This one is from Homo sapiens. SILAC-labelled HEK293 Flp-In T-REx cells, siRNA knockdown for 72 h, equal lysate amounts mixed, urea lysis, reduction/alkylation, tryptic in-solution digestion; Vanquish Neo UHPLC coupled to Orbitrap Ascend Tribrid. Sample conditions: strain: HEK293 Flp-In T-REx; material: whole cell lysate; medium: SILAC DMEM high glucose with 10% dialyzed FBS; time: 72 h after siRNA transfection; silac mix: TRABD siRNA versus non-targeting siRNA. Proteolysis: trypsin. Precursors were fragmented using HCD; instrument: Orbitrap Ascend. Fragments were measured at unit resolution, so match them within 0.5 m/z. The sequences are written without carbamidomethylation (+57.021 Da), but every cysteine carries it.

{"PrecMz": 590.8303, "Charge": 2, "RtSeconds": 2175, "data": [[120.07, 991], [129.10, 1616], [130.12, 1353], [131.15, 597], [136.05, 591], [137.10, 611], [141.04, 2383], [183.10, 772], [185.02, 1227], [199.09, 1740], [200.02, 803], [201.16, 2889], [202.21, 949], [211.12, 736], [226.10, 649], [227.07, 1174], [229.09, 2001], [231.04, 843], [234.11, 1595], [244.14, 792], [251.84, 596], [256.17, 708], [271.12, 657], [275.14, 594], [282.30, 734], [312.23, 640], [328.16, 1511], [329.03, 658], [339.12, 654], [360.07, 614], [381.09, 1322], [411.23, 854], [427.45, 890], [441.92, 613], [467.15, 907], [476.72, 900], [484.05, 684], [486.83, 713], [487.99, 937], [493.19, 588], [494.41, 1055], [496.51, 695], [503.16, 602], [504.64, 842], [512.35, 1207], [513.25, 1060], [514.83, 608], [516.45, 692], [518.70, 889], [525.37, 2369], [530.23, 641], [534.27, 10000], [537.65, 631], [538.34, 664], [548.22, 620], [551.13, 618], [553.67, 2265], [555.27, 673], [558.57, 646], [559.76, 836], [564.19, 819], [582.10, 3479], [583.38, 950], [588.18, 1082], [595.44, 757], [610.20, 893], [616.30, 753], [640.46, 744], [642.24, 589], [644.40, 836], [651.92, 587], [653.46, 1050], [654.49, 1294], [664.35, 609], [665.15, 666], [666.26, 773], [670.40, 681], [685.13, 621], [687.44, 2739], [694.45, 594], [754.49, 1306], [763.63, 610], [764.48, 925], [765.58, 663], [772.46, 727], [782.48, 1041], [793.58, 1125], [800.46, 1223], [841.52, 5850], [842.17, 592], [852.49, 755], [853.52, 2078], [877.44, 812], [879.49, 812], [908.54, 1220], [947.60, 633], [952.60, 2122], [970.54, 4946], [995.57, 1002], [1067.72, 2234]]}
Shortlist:
1. LPESNQTLLR(+10) 99%
Calculated monoisotopic mass: 1179.6487 Da; Mass error: -2.2 ppm; Cleavages seen: 8 of 9; Organism: Homo sapiens; Observed mass: 1179.646 Da
Fragment ions:
* 534.27 = y9²⁺
* 841.52 = y7
* 970.54 = y8
* 582.10 = p-H2O²⁺
* 1067.72 = y9
* 754.49 = y6
* 185.02 = y1
* 512.35 = y4
* 411.23 = y3
* 183.10 = a2
* 640.46 = y5
* 211.12 = b2
* 312.23 = a3